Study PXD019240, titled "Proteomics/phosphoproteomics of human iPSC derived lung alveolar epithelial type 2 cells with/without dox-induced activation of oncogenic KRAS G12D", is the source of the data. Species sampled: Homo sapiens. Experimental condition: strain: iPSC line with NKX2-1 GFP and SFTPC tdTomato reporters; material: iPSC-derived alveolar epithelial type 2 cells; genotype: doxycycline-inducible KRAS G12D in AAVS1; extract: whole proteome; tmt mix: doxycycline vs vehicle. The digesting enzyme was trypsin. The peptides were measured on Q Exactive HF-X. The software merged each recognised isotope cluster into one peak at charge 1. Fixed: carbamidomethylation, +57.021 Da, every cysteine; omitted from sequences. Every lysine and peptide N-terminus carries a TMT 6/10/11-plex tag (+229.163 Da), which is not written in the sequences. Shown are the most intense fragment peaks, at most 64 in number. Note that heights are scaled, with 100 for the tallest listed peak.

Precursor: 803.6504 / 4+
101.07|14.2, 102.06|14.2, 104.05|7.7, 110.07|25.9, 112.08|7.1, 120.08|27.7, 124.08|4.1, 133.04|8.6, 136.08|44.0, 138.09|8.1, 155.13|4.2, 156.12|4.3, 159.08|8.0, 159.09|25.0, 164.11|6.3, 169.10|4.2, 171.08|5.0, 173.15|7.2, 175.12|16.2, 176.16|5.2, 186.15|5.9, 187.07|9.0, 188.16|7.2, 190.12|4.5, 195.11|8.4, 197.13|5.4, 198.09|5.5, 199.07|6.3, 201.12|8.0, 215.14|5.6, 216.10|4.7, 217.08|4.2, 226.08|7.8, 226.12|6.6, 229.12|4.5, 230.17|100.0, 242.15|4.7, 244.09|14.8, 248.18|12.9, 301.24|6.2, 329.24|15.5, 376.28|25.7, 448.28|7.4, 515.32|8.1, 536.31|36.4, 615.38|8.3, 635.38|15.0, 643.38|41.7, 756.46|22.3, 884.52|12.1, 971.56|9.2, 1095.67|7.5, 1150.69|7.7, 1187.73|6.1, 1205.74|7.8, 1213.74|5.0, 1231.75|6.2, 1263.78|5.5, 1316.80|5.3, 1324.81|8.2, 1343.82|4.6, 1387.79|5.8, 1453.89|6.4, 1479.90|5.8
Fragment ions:
230.17,whole tag
643.38,b3
536.31,y2
376.28,y1
159.09,immonium W
756.46,b4
329.24,b1
635.38,y3
244.09,int(GEG)
101.07,immonium Q
102.06,immonium E
884.52,b5
971.56,b6
133.04,immonium C(cam)
615.38,a3
515.32,b2
226.08,int(GEG-H2O)
104.05,immonium M
301.24,a1
Possible identities:
* VWQIQSCSALTGEGVQDGMNWVCK (90%)
Modifications: only the fixed ones
Formula: C133[13C]8H221N35[15N]2O42S3
Monoisotopic mass: 3210.5666 Da
Precursor error: +1.8 ppm
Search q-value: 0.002
Protein: ADP-ribosylation factor-like protein 3 (ARL3, P36405)
Observed mass: 3210.572 Da
Order not shown by the fragments: C7-W21